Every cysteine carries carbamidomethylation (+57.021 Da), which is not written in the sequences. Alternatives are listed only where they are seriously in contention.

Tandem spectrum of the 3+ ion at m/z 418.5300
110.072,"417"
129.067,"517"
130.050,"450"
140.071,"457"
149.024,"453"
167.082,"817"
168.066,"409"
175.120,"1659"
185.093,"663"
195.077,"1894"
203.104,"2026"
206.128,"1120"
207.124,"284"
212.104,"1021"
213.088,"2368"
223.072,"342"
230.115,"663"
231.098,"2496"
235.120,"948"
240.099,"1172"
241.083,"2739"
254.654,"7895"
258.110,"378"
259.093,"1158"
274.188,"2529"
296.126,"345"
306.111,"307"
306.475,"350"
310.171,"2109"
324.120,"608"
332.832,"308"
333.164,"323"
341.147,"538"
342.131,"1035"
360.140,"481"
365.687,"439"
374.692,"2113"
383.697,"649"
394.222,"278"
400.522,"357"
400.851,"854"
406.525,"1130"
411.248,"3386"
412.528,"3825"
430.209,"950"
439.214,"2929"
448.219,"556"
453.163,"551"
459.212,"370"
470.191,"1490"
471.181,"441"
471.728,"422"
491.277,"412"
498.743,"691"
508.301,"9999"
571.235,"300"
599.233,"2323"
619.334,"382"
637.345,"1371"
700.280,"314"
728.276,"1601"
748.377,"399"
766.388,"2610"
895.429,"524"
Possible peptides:
1) QETEEEPHVR (probable, 90%)
Modified residues: none; Molecular formula: C51H80N16O21; Explained intensity: 82%; Residues whose order the peaks leave open: Q1-E2
Interpreted peaks:
175.120 → y1
274.188 → y2
411.248 → y3
206.128 → y3 2+
508.301 → y4
254.654 → y4 2+
637.345 → y5
766.388 → y6
383.697 → y6 2+
895.429 → y7
448.219 → y7 2+
498.743 → y8 2+
332.832 → y8 3+
258.110 → b2
394.222 → y3-NH3
491.277 → y4-NH3
619.334 → y5-H2O
310.171 → y5-H2O 2+
748.377 → y6-H2O
374.692 → y6-H2O 2+
439.214 → y7-H2O 2+
240.099 → b2-H2O
241.083 → b2-NH3
341.147 → b3-H2O
342.131 → b3-NH3
470.191 → b4-H2O
599.233 → b5-H2O
728.276 → b6-H2O
230.115 → a2
412.528 → p-H2O 3+
203.104 → ET-CO internal
207.124 → PH-CO internal
213.088 → ET-H2O internal
231.098 → ET internal
235.120 → PH internal
259.093 → EE internal
360.140 → ETE internal
110.072 → H immonium
333.164 → y8 3+ isotope

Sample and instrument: The origin of the sample is Homo sapiens. Fragmentation was carried out by HCD.